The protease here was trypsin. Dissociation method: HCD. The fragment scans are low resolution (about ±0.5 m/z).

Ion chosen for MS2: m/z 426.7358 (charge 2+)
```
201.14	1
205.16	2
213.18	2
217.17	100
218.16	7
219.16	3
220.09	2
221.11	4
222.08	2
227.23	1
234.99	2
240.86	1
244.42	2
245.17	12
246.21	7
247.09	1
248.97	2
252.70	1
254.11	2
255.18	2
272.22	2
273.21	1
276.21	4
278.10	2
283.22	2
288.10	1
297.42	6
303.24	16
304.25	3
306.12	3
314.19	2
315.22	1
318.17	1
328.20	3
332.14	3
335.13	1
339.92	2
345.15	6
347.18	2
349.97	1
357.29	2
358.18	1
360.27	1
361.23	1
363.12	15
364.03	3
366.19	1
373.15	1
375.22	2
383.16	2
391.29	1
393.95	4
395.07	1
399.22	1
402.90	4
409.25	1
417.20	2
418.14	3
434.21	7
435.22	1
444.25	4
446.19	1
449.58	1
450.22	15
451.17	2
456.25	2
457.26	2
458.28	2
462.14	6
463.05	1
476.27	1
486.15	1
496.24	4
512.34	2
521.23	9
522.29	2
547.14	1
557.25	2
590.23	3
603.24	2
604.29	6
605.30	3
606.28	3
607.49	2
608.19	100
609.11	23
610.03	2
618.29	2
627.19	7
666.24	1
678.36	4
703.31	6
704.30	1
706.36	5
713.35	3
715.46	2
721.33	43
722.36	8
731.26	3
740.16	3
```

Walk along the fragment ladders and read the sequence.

Precursor: m/z 426.7358; charge: 2+; neutral mass: 851.457 Da.

y series, read from the C-terminus, starting from water plus a proton (19.018):
y(n) 303.24: +284.22 = tentatively F + H, or H + M(+15.99), or K/Q + R, order unknown
y(n) 450.22: +146.98 = F
y(n) 521.23: +71.01 = A
y(n) 608.19: +86.96 = S
y(n) 721.33: +113.14 = L/I
How far from the last y ion to MH+? 131.13 = M

The b series goes from the N-terminus, and its starting value is a proton (1.007):
b2 245.17: +244.16 = tentatively D + E, or F + P, or L/I + M, or M(+15.99) + P, order unknown
b3 332.14: +86.97 = S
b(n) 706.36: +374.22 = a gap of unknown composition
Mass difference, last b ion to MH+ minus H2O: 128.09 = K/Q

Across the two ladders, b 706.36 to the complement of y 303.24: 156.13 = tentatively R, or G + V, order unknown

That gives MLSAF(156.13 Da)(K/Q); these steps do not settle the rest. Read L as L or I.

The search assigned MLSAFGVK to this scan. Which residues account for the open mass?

- GV: calculated 156.090, observed 156.13
Whole peptide: calculated 851.458 Da, measured 851.457.

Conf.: almost certain, 99%
Peak identities:
ion	m/z
y3	303.24
y4	450.22
y5	521.23
y6	608.19
y7	721.33
b2	245.17
b3	332.14
b7	706.36
a2	217.17
y4 iso1	451.17
y5 iso1	522.29
y6 iso1	609.11
y7 iso1	722.36